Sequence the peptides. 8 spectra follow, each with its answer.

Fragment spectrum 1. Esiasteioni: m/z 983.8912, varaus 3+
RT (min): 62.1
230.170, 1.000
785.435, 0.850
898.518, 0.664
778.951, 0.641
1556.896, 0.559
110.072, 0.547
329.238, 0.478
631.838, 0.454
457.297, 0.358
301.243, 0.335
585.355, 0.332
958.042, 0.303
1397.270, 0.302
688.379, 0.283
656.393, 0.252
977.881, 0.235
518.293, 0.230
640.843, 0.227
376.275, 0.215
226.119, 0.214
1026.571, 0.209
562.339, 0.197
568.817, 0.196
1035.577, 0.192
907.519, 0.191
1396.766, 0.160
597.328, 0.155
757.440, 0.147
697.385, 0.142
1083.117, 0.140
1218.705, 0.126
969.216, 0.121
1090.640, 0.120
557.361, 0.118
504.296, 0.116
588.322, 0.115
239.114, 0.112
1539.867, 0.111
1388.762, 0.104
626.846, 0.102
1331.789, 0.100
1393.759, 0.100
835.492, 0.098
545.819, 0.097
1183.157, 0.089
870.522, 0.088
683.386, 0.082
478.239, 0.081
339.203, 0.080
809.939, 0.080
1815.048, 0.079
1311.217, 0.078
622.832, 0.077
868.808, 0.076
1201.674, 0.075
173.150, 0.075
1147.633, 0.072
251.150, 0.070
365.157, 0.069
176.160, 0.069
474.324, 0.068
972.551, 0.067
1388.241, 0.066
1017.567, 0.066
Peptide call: [TMT6plex]-VQQAELHTGSLPQIQSTALRGEK[TMT6plex]
Reliability: probable
Matched peaks:
230.170, 1.000 = cleaved tag
785.435, 0.850 = b5
898.518, 0.664 = b6
778.951, 0.641 = y12++
1556.896, 0.559 = y12
110.072, 0.547 = H immonium
329.238, 0.478 = b1
631.838, 0.454 = b10-H2O++
457.297, 0.358 = b2
301.243, 0.335 = a1
585.355, 0.332 = b3
958.042, 0.303 = y16++
1397.270, 0.302 = ?
688.379, 0.283 = b11-H2O++
656.393, 0.252 = b4
977.881, 0.235 = p-H2O+++
518.293, 0.230 = b7++
640.843, 0.227 = b10++
376.275, 0.215 = y1
226.119, 0.214 = int(PQ)
1026.571, 0.209 = y17++
562.339, 0.197 = y3
568.817, 0.196 = b8++
1035.577, 0.192 = b7
907.519, 0.191 = y15++
1396.766, 0.160 = ?
597.328, 0.155 = b9++
757.440, 0.147 = a5
697.385, 0.142 = b11++
1083.117, 0.140 = y18++
1218.705, 0.126 = y9
969.216, 0.121 = ?
1090.640, 0.120 = y8
557.361, 0.118 = a3
504.296, 0.116 = ?
588.322, 0.115 = b9-H2O++
239.114, 0.112 = int(HT)
1539.867, 0.111 = y12-NH3
1388.762, 0.104 = ?
626.846, 0.102 = ?
1331.789, 0.100 = y10
1393.759, 0.100 = b11
835.492, 0.098 = y13++
545.819, 0.097 = y8++
1183.157, 0.089 = y20++
870.522, 0.088 = a6
683.386, 0.082 = ?
478.239, 0.081 = ?
339.203, 0.080 = int(LPQ)
809.939, 0.080 = b13++
1815.048, 0.079 = ?
1311.217, 0.078 = y22++
622.832, 0.077 = ?
868.808, 0.076 = ?
1201.674, 0.075 = y9-NH3
173.150, 0.075 = ?
1147.633, 0.072 = y19++
251.150, 0.070 = int(LH)
365.157, 0.069 = ?
176.160, 0.069 = ?
474.324, 0.068 = ?
972.551, 0.067 = ?
1388.241, 0.066 = ?
1017.567, 0.066 = b7-H2O

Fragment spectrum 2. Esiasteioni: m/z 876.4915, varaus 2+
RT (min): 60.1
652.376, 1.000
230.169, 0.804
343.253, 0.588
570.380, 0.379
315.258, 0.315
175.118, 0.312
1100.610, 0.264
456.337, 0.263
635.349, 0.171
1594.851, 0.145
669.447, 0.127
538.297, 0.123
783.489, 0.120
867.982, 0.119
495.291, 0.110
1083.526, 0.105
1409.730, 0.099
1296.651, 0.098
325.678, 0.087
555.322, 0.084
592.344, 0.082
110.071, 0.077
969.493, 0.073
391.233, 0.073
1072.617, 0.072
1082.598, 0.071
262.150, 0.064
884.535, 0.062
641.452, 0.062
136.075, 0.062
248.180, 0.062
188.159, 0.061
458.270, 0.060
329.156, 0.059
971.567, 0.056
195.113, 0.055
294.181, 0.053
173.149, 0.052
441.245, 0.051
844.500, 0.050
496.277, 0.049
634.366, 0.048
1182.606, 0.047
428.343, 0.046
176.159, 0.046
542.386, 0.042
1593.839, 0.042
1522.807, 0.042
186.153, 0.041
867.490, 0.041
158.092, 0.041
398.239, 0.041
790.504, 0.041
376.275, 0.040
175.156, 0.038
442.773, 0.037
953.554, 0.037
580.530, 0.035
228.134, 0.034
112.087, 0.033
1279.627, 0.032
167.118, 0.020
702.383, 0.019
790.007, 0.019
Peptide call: [TMT6plex]-LLNVNTSEPPPVSR
Reliability: secure
Matched peaks:
652.376, 1.000 = y6
230.169, 0.804 = cleaved tag
343.253, 0.588 = b1
570.380, 0.379 = b3
315.258, 0.315 = a1
175.118, 0.312 = y1
1100.610, 0.264 = b8
456.337, 0.263 = b2
635.349, 0.171 = y6-NH3
1594.851, 0.145 = ?
669.447, 0.127 = b4
538.297, 0.123 = y5-NH3
783.489, 0.120 = b5
867.982, 0.119 = p-NH3++
495.291, 0.110 = ?
1083.526, 0.105 = ?
1409.730, 0.099 = y13
1296.651, 0.098 = y12
325.678, 0.087 = ?
555.322, 0.084 = y5
592.344, 0.082 = ?
110.071, 0.077 = ?
969.493, 0.073 = y9
391.233, 0.073 = int(PPPV)
1072.617, 0.072 = a8
1082.598, 0.071 = b8-H2O
262.150, 0.064 = y2
884.535, 0.062 = b6
641.452, 0.062 = a4
136.075, 0.062 = ?
248.180, 0.062 = ?
188.159, 0.061 = ?
458.270, 0.060 = y4
329.156, 0.059 = ?
971.567, 0.056 = b7
195.113, 0.055 = int(PP)
294.181, 0.053 = int(PPV)
173.149, 0.052 = ?
441.245, 0.051 = y4-NH3
844.500, 0.050 = ?
496.277, 0.049 = ?
634.366, 0.048 = y6-H2O
1182.606, 0.047 = y11
428.343, 0.046 = a2
176.159, 0.046 = ?
542.386, 0.042 = a3
1593.839, 0.042 = ?
1522.807, 0.042 = ?
186.153, 0.041 = ?
867.490, 0.041 = p-H2O++
158.092, 0.041 = y1-NH3
398.239, 0.041 = ?
790.504, 0.041 = ?
376.275, 0.040 = ?
175.156, 0.038 = ?
442.773, 0.037 = ?
953.554, 0.037 = b7-H2O
580.530, 0.035 = ?
228.134, 0.034 = int(LN)
112.087, 0.033 = R-NH3 immonium
1279.627, 0.032 = y12-NH3
167.118, 0.020 = int(PP-CO)
702.383, 0.019 = ?
790.007, 0.019 = ?

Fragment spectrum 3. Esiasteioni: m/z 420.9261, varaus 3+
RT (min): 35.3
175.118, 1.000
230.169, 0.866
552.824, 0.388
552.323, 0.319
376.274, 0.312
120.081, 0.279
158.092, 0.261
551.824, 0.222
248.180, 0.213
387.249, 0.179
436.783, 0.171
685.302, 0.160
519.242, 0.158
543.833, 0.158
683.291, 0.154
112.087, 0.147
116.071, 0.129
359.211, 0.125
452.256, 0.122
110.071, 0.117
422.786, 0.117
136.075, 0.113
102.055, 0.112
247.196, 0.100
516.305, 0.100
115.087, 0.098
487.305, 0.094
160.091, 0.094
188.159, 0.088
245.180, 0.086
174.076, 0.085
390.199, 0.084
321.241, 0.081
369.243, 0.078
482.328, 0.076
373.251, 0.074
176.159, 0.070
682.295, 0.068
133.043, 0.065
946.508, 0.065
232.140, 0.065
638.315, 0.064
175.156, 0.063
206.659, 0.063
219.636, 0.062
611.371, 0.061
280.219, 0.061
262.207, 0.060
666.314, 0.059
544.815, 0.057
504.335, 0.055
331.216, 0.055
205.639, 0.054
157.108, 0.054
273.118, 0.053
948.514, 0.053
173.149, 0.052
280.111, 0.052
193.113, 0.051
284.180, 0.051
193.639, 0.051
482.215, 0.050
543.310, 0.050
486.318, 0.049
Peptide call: [TMT6plex]-K[TMT6plex]GEVVDR
Reliability: probable
Matched peaks:
175.118, 1.000 = y1
230.169, 0.866 = cleaved tag
552.824, 0.388 = ?
552.323, 0.319 = ?
376.274, 0.312 = ?
120.081, 0.279 = ?
158.092, 0.261 = y1-NH3
551.824, 0.222 = ?
248.180, 0.213 = ?
387.249, 0.179 = b3++
436.783, 0.171 = b4++
685.302, 0.160 = ?
519.242, 0.158 = ?
543.833, 0.158 = b6++
683.291, 0.154 = ?
112.087, 0.147 = R-NH3 immonium
116.071, 0.129 = ?
359.211, 0.125 = ?
452.256, 0.122 = ?
110.071, 0.117 = ?
422.786, 0.117 = ?
136.075, 0.113 = ?
102.055, 0.112 = E immonium
247.196, 0.100 = ?
516.305, 0.100 = ?
115.087, 0.098 = ?
487.305, 0.094 = ?
160.091, 0.094 = ?
188.159, 0.088 = ?
245.180, 0.086 = ?
174.076, 0.085 = ?
390.199, 0.084 = ?
321.241, 0.081 = ?
369.243, 0.078 = ?
482.328, 0.076 = ?
373.251, 0.074 = ?
176.159, 0.070 = ?
682.295, 0.068 = ?
133.043, 0.065 = ?
946.508, 0.065 = ?
232.140, 0.065 = ?
638.315, 0.064 = ?
175.156, 0.063 = ?
206.659, 0.063 = ?
219.636, 0.062 = ?
611.371, 0.061 = ?
280.219, 0.061 = ?
262.207, 0.060 = ?
666.314, 0.059 = ?
544.815, 0.057 = ?
504.335, 0.055 = ?
331.216, 0.055 = ?
205.639, 0.054 = ?
157.108, 0.054 = y1-H2O
273.118, 0.053 = y2-NH3
948.514, 0.053 = ?
173.149, 0.052 = ?
280.111, 0.052 = ?
193.113, 0.051 = ?
284.180, 0.051 = ?
193.639, 0.051 = ?
482.215, 0.050 = ?
543.310, 0.050 = ?
486.318, 0.049 = b5++

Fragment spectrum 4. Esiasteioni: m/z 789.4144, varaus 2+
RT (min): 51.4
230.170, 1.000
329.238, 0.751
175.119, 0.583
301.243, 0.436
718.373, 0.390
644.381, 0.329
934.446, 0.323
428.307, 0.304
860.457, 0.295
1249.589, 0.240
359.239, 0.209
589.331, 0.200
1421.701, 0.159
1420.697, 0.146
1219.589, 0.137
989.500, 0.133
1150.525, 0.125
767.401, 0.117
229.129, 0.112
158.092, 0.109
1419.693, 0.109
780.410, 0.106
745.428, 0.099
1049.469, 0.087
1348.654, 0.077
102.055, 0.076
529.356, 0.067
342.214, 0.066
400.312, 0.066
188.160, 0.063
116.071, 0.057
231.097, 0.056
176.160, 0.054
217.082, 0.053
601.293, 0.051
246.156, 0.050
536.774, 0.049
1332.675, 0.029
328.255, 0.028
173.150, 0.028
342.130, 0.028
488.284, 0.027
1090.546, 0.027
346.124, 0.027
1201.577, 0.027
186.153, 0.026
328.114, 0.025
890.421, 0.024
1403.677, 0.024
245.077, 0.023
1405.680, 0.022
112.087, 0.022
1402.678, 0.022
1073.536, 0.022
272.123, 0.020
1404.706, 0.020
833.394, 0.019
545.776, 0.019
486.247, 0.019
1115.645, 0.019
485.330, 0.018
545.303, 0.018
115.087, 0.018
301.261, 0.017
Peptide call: [TMT6plex]-VVTDTDETELAR
Reliability: secure
Matched peaks:
230.170, 1.000 = cleaved tag
329.238, 0.751 = b1
175.119, 0.583 = y1
301.243, 0.436 = a1
718.373, 0.390 = y6
644.381, 0.329 = b4
934.446, 0.323 = y8
428.307, 0.304 = b2
860.457, 0.295 = b6
1249.589, 0.240 = y11
359.239, 0.209 = y3
589.331, 0.200 = y5
1421.701, 0.159 = ?
1420.697, 0.146 = ?
1219.589, 0.137 = b9
989.500, 0.133 = b7
1150.525, 0.125 = y10
767.401, 0.117 = ?
229.129, 0.112 = y2-NH3
158.092, 0.109 = y1-NH3
1419.693, 0.109 = ?
780.410, 0.106 = p-H2O++
745.428, 0.099 = b5
1049.469, 0.087 = y9
1348.654, 0.077 = ?
102.055, 0.076 = E immonium
529.356, 0.067 = b3
342.214, 0.066 = y3-NH3
400.312, 0.066 = a2
188.160, 0.063 = ?
116.071, 0.057 = ?
231.097, 0.056 = int(ET)
176.160, 0.054 = ?
217.082, 0.053 = int(TD)
601.293, 0.051 = ?
246.156, 0.050 = y2
536.774, 0.049 = ?
1332.675, 0.029 = b10
328.255, 0.028 = ?
173.150, 0.028 = ?
342.130, 0.028 = ?
488.284, 0.027 = y4
1090.546, 0.027 = b8
346.124, 0.027 = int(TDE)
1201.577, 0.027 = b9-H2O
186.153, 0.026 = ?
328.114, 0.025 = int(TDE-H2O)
890.421, 0.024 = ?
1403.677, 0.024 = ?
245.077, 0.023 = int(DE)
1405.680, 0.022 = ?
112.087, 0.022 = R-NH3 immonium
1402.678, 0.022 = ?
1073.536, 0.022 = ?
272.123, 0.020 = ?
1404.706, 0.020 = ?
833.394, 0.019 = y7
545.776, 0.019 = ?
486.247, 0.019 = ?
1115.645, 0.019 = ?
485.330, 0.018 = ?
545.303, 0.018 = ?
115.087, 0.018 = ?
301.261, 0.017 = ?

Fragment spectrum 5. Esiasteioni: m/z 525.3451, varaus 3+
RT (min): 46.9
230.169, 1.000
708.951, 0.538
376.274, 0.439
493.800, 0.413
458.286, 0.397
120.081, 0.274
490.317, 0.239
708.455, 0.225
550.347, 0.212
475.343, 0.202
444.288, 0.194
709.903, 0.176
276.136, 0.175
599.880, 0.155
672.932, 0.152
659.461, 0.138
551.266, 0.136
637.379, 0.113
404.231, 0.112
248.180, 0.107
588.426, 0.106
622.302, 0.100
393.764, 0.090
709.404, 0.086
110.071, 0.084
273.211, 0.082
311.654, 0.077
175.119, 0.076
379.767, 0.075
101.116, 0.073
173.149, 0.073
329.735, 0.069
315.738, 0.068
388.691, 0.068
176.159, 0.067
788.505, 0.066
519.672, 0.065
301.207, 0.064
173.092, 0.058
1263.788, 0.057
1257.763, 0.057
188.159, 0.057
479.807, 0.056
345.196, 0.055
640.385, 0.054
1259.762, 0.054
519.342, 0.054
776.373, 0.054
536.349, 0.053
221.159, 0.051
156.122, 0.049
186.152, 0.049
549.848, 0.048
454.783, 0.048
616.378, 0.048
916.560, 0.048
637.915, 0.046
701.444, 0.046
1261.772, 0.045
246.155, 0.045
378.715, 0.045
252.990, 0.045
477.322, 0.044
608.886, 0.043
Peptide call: [TMT6plex]-AK[TMT6plex]QEALVK[TMT6plex]
Reliability: secure
Matched peaks:
230.169, 1.000 = cleaved tag
708.951, 0.538 = ?
376.274, 0.439 = y1
493.800, 0.413 = b5++
458.286, 0.397 = b4++
120.081, 0.274 = ?
490.317, 0.239 = ?
708.455, 0.225 = ?
550.347, 0.212 = b6++
475.343, 0.202 = y2
444.288, 0.194 = ?
709.903, 0.176 = ?
276.136, 0.175 = ?
599.880, 0.155 = b7++
672.932, 0.152 = ?
659.461, 0.138 = y4
551.266, 0.136 = ?
637.379, 0.113 = ?
404.231, 0.112 = ?
248.180, 0.107 = ?
588.426, 0.106 = y3
622.302, 0.100 = ?
393.764, 0.090 = b3++
709.404, 0.086 = ?
110.071, 0.084 = ?
273.211, 0.082 = a1
311.654, 0.077 = ?
175.119, 0.076 = ?
379.767, 0.075 = ?
101.116, 0.073 = ?
173.149, 0.073 = ?
329.735, 0.069 = b2++
315.738, 0.068 = ?
388.691, 0.068 = ?
176.159, 0.067 = ?
788.505, 0.066 = y5
519.672, 0.065 = p-NH3+++
301.207, 0.064 = b1
173.092, 0.058 = ?
1263.788, 0.057 = ?
1257.763, 0.057 = ?
188.159, 0.057 = ?
479.807, 0.056 = ?
345.196, 0.055 = ?
640.385, 0.054 = ?
1259.762, 0.054 = ?
519.342, 0.054 = p-H2O+++
776.373, 0.054 = ?
536.349, 0.053 = ?
221.159, 0.051 = ?
156.122, 0.049 = ?
186.152, 0.049 = ?
549.848, 0.048 = ?
454.783, 0.048 = ?
616.378, 0.048 = ?
916.560, 0.048 = y6
637.915, 0.046 = ?
701.444, 0.046 = ?
1261.772, 0.045 = ?
246.155, 0.045 = ?
378.715, 0.045 = ?
252.990, 0.045 = ?
477.322, 0.044 = ?
608.886, 0.043 = ?

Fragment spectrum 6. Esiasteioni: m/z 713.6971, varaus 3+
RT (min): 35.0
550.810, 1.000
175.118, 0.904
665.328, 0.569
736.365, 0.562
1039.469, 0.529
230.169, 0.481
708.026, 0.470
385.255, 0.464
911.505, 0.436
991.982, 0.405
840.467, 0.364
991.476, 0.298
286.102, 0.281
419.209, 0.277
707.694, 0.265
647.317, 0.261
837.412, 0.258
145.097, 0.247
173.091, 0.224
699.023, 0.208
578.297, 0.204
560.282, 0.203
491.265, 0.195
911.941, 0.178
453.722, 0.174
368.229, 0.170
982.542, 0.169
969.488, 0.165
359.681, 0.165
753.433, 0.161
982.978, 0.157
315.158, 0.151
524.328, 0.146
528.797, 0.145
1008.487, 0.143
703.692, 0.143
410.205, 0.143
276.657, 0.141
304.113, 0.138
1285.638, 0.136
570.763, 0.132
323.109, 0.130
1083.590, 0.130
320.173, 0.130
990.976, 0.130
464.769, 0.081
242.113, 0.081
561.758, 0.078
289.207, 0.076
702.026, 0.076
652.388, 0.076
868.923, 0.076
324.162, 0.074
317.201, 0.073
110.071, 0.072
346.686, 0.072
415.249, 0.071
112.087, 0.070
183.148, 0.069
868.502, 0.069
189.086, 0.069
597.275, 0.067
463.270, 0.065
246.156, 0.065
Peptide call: [TMT6plex]-SSSSSATSDTAASTQRPLR
Reliability: secure
Matched peaks:
550.810, 1.000 = y10++
175.118, 0.904 = y1
665.328, 0.569 = b5
736.365, 0.562 = b6
1039.469, 0.529 = b9
230.169, 0.481 = cleaved tag
708.026, 0.470 = p-NH3+++
385.255, 0.464 = y3
911.505, 0.436 = y8-NH3
991.982, 0.405 = ?
840.467, 0.364 = y7-NH3
991.476, 0.298 = ?
286.102, 0.281 = int(TSD-H2O)
419.209, 0.277 = ?
707.694, 0.265 = p-H2O+++
647.317, 0.261 = b5-H2O
837.412, 0.258 = b7
145.097, 0.247 = int(AT-CO)
173.091, 0.224 = int(AT)
699.023, 0.208 = ?
578.297, 0.204 = b4
560.282, 0.203 = b4-H2O
491.265, 0.195 = b3
911.941, 0.178 = y18++
453.722, 0.174 = ?
368.229, 0.170 = y3-NH3
982.542, 0.169 = y9-NH3
969.488, 0.165 = ?
359.681, 0.165 = ?
753.433, 0.161 = y6-NH3
982.978, 0.157 = b18++
315.158, 0.151 = ?
524.328, 0.146 = y4-NH3
528.797, 0.145 = ?
1008.487, 0.143 = ?
703.692, 0.143 = ?
410.205, 0.143 = ?
276.657, 0.141 = ?
304.113, 0.138 = int(TSD)
1285.638, 0.136 = y12-NH3
570.763, 0.132 = ?
323.109, 0.130 = ?
1083.590, 0.130 = y10-NH3
320.173, 0.130 = ?
990.976, 0.130 = ?
464.769, 0.081 = y8++
242.113, 0.081 = ?
561.758, 0.078 = ?
289.207, 0.076 = a1
702.026, 0.076 = ?
652.388, 0.076 = y5-NH3
868.923, 0.076 = ?
324.162, 0.074 = ?
317.201, 0.073 = b1
110.071, 0.072 = ?
346.686, 0.072 = ?
415.249, 0.071 = ?
112.087, 0.070 = R-NH3 immonium
183.148, 0.069 = ?
868.502, 0.069 = ?
189.086, 0.069 = int(TS)
597.275, 0.067 = ?
463.270, 0.065 = a3
246.156, 0.065 = ?

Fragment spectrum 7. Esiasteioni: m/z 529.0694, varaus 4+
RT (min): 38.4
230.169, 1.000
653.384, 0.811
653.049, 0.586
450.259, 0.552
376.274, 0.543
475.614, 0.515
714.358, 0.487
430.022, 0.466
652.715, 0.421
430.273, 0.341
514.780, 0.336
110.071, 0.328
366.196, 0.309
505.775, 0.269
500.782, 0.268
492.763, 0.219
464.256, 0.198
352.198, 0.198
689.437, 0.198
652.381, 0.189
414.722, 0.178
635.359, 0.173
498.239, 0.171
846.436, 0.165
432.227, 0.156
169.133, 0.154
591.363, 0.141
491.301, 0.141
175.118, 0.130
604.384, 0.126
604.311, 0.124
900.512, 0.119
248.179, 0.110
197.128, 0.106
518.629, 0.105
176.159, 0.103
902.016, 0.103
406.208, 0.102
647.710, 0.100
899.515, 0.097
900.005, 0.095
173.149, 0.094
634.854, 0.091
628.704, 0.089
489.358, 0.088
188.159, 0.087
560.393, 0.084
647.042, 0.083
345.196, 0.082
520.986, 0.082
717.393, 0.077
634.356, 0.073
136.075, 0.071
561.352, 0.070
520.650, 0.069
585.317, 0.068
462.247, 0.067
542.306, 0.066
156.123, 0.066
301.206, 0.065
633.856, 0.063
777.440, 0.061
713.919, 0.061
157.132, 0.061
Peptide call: [TMT6plex]-SDK[TMT6plex]K[TMT6plex]YDEAIK[TMT6plex]
Reliability: secure
Matched peaks:
230.169, 1.000 = cleaved tag
653.384, 0.811 = ?
653.049, 0.586 = ?
450.259, 0.552 = ?
376.274, 0.543 = y1
475.614, 0.515 = b6+++
714.358, 0.487 = ?
430.022, 0.466 = ?
652.715, 0.421 = ?
430.273, 0.341 = ?
514.780, 0.336 = ?
110.071, 0.328 = ?
366.196, 0.309 = ?
505.775, 0.269 = ?
500.782, 0.268 = ?
492.763, 0.219 = ?
464.256, 0.198 = ?
352.198, 0.198 = ?
689.437, 0.198 = y4
652.381, 0.189 = ?
414.722, 0.178 = ?
635.359, 0.173 = ?
498.239, 0.171 = ?
846.436, 0.165 = ?
432.227, 0.156 = b2
169.133, 0.154 = ?
591.363, 0.141 = ?
491.301, 0.141 = ?
175.118, 0.130 = ?
604.384, 0.126 = ?
604.311, 0.124 = ?
900.512, 0.119 = ?
248.179, 0.110 = ?
197.128, 0.106 = ?
518.629, 0.105 = b7+++
176.159, 0.103 = ?
902.016, 0.103 = ?
406.208, 0.102 = ?
647.710, 0.100 = ?
899.515, 0.097 = ?
900.005, 0.095 = ?
173.149, 0.094 = ?
634.854, 0.091 = ?
628.704, 0.089 = ?
489.358, 0.088 = y2
188.159, 0.087 = ?
560.393, 0.084 = y3
647.042, 0.083 = ?
345.196, 0.082 = ?
520.986, 0.082 = ?
717.393, 0.077 = ?
634.356, 0.073 = ?
136.075, 0.071 = Y immonium
561.352, 0.070 = y8+++
520.650, 0.069 = ?
585.317, 0.068 = ?
462.247, 0.067 = ?
542.306, 0.066 = b8+++
156.123, 0.066 = ?
301.206, 0.065 = ?
633.856, 0.063 = ?
777.440, 0.061 = b7++
713.919, 0.061 = ?
157.132, 0.061 = ?

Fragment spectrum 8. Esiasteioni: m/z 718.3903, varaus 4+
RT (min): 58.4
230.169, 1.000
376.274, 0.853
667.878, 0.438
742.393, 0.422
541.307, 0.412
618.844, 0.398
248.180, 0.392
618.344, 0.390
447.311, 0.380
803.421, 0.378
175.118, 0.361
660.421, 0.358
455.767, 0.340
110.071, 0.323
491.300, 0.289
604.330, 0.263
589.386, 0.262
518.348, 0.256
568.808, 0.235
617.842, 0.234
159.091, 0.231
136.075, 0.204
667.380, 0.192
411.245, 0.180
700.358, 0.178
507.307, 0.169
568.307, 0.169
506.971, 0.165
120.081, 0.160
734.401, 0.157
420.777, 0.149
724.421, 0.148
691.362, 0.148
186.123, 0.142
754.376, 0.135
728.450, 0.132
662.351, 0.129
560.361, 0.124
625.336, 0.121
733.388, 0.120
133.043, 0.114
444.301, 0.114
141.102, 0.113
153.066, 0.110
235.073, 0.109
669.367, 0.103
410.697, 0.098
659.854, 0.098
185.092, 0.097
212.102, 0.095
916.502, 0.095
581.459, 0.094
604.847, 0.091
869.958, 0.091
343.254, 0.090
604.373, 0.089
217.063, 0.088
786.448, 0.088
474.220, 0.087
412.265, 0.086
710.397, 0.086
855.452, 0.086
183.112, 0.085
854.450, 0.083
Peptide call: [TMT6plex]-SM[Oxidation]K[TMT6plex]EEGVTFPSAGSQTVAAAAK[TMT6plex]
Reliability: probable
Matched peaks:
230.169, 1.000 = cleaved tag
376.274, 0.853 = y1
667.878, 0.438 = ?
742.393, 0.422 = b9++
541.307, 0.412 = ?
618.844, 0.398 = b7++ isotope
248.180, 0.392 = ?
618.344, 0.390 = b7++
447.311, 0.380 = y2
803.421, 0.378 = ?
175.118, 0.361 = ?
660.421, 0.358 = y5
455.767, 0.340 = ?
110.071, 0.323 = ?
491.300, 0.289 = ?
604.330, 0.263 = ?
589.386, 0.262 = y4
518.348, 0.256 = y3
568.808, 0.235 = b6++
617.842, 0.234 = ?
159.091, 0.231 = ?
136.075, 0.204 = ?
667.380, 0.192 = ?
411.245, 0.180 = b3++
700.358, 0.178 = ?
507.307, 0.169 = ?
568.307, 0.169 = ?
506.971, 0.165 = ?
120.081, 0.160 = F immonium
734.401, 0.157 = ?
420.777, 0.149 = ?
724.421, 0.148 = ?
691.362, 0.148 = ?
186.123, 0.142 = ?
754.376, 0.135 = ?
728.450, 0.132 = ?
662.351, 0.129 = ?
560.361, 0.124 = ?
625.336, 0.121 = ?
733.388, 0.120 = b9-H2O++
133.043, 0.114 = ?
444.301, 0.114 = ?
141.102, 0.113 = ?
153.066, 0.110 = ?
235.073, 0.109 = ?
669.367, 0.103 = ?
410.697, 0.098 = ?
659.854, 0.098 = b8-H2O++
185.092, 0.097 = ?
212.102, 0.095 = ?
916.502, 0.095 = ?
581.459, 0.094 = ?
604.847, 0.091 = ?
869.958, 0.091 = b12++
343.254, 0.090 = ?
604.373, 0.089 = ?
217.063, 0.088 = ?
786.448, 0.088 = ?
474.220, 0.087 = ?
412.265, 0.086 = ?
710.397, 0.086 = ?
855.452, 0.086 = ?
183.112, 0.085 = ?
854.450, 0.083 = ?

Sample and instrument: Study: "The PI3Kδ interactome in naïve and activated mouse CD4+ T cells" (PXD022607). The sample analysed here came from Mus musculus. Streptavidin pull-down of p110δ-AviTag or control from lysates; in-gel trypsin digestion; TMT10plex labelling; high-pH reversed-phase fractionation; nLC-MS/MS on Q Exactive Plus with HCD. Sample details: material: CD4+ T cell blasts; extract: streptavidin affinity purification; mixed: p110δ-AviTag vs control pull-down, unstimulated vs TCR-stimulated. Proteolysis was carried out with trypsin. MS2 spectra: HCD, acquired on Q Exactive Plus.